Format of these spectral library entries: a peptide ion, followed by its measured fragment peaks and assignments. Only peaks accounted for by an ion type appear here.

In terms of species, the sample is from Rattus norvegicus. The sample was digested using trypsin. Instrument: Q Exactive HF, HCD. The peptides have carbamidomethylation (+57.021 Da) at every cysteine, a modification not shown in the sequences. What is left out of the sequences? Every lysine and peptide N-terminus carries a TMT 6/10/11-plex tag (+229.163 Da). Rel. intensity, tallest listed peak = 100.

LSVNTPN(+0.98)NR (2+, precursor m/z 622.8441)
112.087 2 imm. R-NH3
158.093 1 y1-NH3
175.119 11 y1
230.171 18 intact tag
272.136 10 y2-NH3
289.162 100 y2
315.259 3 a1
343.254 7 b1
386.179 3 y3-H2O
404.189 2 y3
430.288 6 b2
484.215 3 y4-NH3
501.245 2 y4
501.358 2 a3
529.359 5 b3
613.837 3 parent-H2O++
614.336 5 parent-NH3++
643.398 8 b4
716.323 1 y6
716.450 2 a5
744.449 9 b5
815.406 1 y7
902.431 4 y8
938.514 1 b7-H2O
939.502 2 b7-NH3
956.527 35 b7
1070.553 1 b8
Match probability: 0.99

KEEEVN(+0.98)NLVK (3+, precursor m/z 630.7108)
230.170 39 intact tag
358.742 6 b2++
376.276 42 y1
423.261 12 b3++
475.345 19 y2
487.782 34 b4++
537.317 20 b5++
588.428 9 y3
594.830 100 b6++
624.707 8 parent-H2O+++
625.043 10 parent-H2O+++ isotope
651.852 14 b7++
702.474 56 y4
708.391 11 b8++
757.931 6 b9++
817.502 21 y5
916.569 6 y6
974.565 4 b4
Match probability: 0.99

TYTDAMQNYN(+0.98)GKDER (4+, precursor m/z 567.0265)
101.072 23 imm. Q
104.053 58 imm. M
112.087 9 imm. R-NH3
136.076 42 imm. Y
158.093 12 y1-NH3
175.119 61 y1
230.171 63 intact tag
243.109 12 internal-QN
304.162 77 y2
331.218 10 b1
417.239 41 y5++
474.753 17 y6++
494.282 18 b2
530.313 13 internal-N(+0.98)GK
556.283 23 y7++
604.793 10 y8-NH3++
613.305 56 y8++
645.343 14 internal-N(+0.98)GKD
668.327 12 y9-H2O++
668.823 44 y9-NH3++
677.333 44 y9++
710.357 100 b4
742.855 13 y10++
781.395 76 b5
912.430 16 b6
Match probability: 0.98

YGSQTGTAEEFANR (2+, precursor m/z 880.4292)
112.087 10 imm. R-NH3
120.081 17 imm. F
158.093 12 y1-NH3
175.119 77 y1
230.171 100 intact tag
272.135 30 y2-NH3
343.173 12 y3-NH3
360.198 9 y3
365.239 28 a1
393.233 63 b1
450.256 16 b2
490.242 12 y4-NH3
507.267 58 y4
509.292 6 a3
537.287 23 b3
636.312 40 y5
665.349 31 b4
766.393 25 b5
823.421 14 b6
836.388 11 y7
871.418 57 parent-H2O++
871.917 71 parent-NH3++
924.464 24 b7
937.435 7 y8
994.455 29 y9
995.482 28 b8
1095.499 25 y10
1124.547 37 b9
1223.562 15 y11
1253.587 44 b10
1310.607 16 y12
1367.626 56 y13
1400.641 18 b11
1471.671 15 b12
1585.727 25 b13
Match probability: 0.99